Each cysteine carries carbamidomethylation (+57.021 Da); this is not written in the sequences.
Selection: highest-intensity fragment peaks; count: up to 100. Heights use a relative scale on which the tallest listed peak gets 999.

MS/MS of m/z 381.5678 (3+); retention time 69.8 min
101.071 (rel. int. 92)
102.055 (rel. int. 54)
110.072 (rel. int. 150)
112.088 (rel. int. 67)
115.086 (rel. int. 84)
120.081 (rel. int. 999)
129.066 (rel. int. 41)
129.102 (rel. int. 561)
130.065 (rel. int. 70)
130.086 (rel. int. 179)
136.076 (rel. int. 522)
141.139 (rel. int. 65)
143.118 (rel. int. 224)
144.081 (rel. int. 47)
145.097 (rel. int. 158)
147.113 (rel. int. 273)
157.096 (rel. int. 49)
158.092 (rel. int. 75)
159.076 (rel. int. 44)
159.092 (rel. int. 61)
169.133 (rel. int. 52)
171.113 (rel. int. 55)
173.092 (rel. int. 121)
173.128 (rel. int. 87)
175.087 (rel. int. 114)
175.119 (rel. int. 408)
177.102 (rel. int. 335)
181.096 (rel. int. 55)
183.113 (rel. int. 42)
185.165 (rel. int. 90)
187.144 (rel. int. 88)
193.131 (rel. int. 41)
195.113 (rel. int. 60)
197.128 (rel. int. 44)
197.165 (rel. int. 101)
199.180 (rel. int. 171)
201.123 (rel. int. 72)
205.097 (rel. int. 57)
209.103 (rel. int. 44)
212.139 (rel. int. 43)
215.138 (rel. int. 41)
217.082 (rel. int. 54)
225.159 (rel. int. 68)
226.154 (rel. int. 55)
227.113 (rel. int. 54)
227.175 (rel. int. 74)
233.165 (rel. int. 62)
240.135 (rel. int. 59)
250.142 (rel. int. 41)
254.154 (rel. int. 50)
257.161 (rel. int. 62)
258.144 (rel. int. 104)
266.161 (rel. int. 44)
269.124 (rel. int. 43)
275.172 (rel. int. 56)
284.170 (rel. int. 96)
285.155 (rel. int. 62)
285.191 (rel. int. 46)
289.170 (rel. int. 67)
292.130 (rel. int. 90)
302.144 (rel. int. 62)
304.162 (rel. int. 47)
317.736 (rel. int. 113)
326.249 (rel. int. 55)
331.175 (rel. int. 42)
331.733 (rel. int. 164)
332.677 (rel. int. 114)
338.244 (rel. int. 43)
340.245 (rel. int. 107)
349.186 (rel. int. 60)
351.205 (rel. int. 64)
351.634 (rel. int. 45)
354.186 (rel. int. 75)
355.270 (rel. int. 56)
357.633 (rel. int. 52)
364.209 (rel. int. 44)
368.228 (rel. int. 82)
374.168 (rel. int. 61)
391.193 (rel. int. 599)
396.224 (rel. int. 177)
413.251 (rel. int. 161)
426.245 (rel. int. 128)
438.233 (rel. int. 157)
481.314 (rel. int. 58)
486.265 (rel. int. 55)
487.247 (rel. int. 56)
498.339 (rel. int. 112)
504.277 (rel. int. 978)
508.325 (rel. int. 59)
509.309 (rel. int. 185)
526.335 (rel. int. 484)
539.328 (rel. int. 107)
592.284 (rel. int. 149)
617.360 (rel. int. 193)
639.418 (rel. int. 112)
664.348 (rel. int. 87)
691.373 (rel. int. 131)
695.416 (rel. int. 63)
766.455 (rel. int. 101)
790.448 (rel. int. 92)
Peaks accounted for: [(175.119, "y1"), (304.162, "y2"), (391.193, "y3"), (504.277, "y4"), (617.360, "y5"), (285.191, "b3"), (413.251, "b4"), (526.335, "b5"), (639.418, "b6"), (158.092, "y1-NH3"), (374.168, "y3-NH3"), (486.265, "y4-H2O"), (487.247, "y4-NH3"), (396.224, "b4-NH3"), (508.325, "b5-H2O"), (509.309, "b5-NH3"), (498.339, "a5"), (285.155, "internal GVQ"), (101.071, "imm Q"), (102.055, "imm E"), (112.088, "imm R-NH3")]
Top hit: KGVQLLLSER
Assignment confidence: very high, 99%
Other candidates: n/a
PTMs: none
Formula: C50H91N15O15
Calculated monoisotopic mass: 1141.6819 Da
Precursor error: -0.3 ppm
Intensity explained: 32%
Backbone bonds with an ion: 7 of 9
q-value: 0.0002
Protein match: Ferroptosis suppressor protein 1 (Aifm2, Q8BUE4)
Protein positions: 199-208
Taxon: Mus musculus
Measured neutral mass: 1141.682 Da
Stretches of unproven order: K1-V3

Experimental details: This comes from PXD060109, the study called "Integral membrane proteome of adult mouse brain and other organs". Origin (species): Mus musculus. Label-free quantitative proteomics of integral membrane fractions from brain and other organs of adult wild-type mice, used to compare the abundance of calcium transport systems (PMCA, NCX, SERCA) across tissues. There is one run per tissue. The sample: genotype: wild type; material: intestine; extract: integral membrane fraction (carbonate-extracted); time: adult. Digestion was done with trypsin.